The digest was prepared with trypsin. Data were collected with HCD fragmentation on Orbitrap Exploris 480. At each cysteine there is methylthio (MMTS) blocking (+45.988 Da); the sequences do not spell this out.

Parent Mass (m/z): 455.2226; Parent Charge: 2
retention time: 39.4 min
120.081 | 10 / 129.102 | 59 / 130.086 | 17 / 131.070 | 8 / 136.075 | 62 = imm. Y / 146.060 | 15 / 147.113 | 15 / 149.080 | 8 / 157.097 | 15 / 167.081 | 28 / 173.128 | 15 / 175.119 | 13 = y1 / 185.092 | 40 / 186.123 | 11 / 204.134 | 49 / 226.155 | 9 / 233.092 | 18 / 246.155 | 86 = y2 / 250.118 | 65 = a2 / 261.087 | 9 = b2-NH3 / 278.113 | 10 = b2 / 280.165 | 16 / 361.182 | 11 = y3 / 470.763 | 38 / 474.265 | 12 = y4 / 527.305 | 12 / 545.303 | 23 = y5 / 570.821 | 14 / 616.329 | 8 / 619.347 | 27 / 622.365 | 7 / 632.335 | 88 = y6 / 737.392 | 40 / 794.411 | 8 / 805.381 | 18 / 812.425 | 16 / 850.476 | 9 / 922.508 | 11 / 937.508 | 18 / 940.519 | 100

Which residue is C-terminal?
Arginine, written R.

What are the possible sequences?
{"NYSALDAR": "99%"}

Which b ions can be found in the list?
b2.

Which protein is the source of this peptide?
Exocyst complex component (Mp_1g07700, A0AAF6AMN4), residues 747 to 754; it is shared, with other genes numbering 1.

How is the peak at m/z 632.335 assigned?
m/z 632.335, ion y6, the last 6 residues (SALDAR), charge 1+.

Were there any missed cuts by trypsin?
There are none.